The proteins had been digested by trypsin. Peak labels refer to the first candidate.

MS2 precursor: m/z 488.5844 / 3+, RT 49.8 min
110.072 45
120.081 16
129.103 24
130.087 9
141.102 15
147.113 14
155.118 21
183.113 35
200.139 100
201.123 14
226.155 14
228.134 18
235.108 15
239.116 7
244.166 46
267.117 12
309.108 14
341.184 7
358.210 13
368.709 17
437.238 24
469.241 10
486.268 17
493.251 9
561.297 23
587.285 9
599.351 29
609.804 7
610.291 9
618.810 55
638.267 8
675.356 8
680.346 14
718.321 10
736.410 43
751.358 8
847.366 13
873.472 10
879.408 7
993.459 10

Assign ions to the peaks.
y1 (147.113); y2 (244.166); y3 (358.210); y4 (486.268); y5 (599.351); y6 (736.410); y6++ (368.709); y7 (873.472); y7++ (437.238); y9++ (561.297); y10++ (618.810); y11++ (675.356); b2 (228.134); y1-H2O (129.103); y1-NH3 (130.087); y2-H2O (226.155); y3-NH3 (341.184); y4-NH3 (469.241); y10-H2O++ (609.804); y10-NH3++ (610.291); a2 (200.139); internal TH (239.116); internal HIQN (493.251); immonium H (110.072); immonium F (120.081)

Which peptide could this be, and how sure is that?
1. NLDFTHHIQNPK	almost certain, 99%

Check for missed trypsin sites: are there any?
Zero missed sites.

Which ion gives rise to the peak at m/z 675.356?
Peak at m/z 675.356, assigned y11++: the last 11 residues (LDFTHHIQNPK), charge 2+.

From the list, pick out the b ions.
b2.